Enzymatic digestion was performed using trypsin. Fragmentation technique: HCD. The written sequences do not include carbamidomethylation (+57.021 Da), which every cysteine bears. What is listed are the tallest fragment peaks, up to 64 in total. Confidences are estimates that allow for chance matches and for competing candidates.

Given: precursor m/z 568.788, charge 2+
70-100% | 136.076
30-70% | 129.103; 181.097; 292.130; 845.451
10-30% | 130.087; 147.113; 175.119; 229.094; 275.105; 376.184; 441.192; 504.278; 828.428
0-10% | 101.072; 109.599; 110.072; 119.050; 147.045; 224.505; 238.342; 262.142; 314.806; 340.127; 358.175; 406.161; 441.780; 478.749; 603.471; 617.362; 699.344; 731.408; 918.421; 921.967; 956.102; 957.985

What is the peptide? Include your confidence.
YQNNIKNDK - 0.99

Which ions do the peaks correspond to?
101.072 = immonium Q, 129.103 = y1-H2O, 130.087 = y1-NH3, 136.076 = immonium Y, 147.113 = y1, 229.094 = int NN, 262.142 = y2, 275.105 = b2-NH3, 292.130 = b2, 358.175 = y3-H2O, 376.184 = y3, 478.749 = y8-NH3^2, 504.278 = y4, 617.362 = y5, 731.408 = y6, 828.428 = y7-NH3, 845.451 = y7